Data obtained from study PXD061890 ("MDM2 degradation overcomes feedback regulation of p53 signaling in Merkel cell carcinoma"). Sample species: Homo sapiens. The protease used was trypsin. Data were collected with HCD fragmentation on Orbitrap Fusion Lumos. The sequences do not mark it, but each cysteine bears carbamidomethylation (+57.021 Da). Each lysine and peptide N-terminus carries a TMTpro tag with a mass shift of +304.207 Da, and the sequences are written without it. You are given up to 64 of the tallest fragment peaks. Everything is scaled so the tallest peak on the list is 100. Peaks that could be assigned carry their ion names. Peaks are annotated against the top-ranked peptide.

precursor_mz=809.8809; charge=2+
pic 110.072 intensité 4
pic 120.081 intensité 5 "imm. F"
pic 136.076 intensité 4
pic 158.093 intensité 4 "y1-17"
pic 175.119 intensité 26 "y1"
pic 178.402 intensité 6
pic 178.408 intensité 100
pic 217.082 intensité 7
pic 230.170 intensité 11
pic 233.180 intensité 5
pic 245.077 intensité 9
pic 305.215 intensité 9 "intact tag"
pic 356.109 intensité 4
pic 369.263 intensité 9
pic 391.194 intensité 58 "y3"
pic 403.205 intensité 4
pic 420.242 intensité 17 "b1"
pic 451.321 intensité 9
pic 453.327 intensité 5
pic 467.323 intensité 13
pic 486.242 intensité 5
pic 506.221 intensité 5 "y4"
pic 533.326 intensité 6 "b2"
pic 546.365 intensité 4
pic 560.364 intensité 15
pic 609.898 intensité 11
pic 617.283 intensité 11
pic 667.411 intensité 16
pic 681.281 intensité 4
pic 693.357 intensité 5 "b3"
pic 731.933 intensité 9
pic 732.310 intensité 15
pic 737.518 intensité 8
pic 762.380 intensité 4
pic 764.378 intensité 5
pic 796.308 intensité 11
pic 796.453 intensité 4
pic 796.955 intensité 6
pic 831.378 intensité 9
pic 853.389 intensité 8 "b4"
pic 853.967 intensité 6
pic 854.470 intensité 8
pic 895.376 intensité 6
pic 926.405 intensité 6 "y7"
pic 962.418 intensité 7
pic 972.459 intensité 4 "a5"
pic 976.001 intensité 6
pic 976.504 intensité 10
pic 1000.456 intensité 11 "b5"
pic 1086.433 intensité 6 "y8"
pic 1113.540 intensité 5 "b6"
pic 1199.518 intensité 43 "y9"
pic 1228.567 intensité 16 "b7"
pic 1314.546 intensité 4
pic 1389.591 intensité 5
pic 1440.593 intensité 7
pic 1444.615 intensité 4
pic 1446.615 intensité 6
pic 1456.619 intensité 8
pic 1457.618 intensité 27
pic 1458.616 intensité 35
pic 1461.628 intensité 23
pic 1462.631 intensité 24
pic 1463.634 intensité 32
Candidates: {"DLCCFLDSER": 0.99}
Formula: C61[13C]7H108N16[15N]2O23S2
Calculated mass: 1617.7452 Da
Share of listed intensity explained: 30%
Bonds covered: 8 of 9
Taxon: Homo sapiens
Stretches of unproven order: S8-E9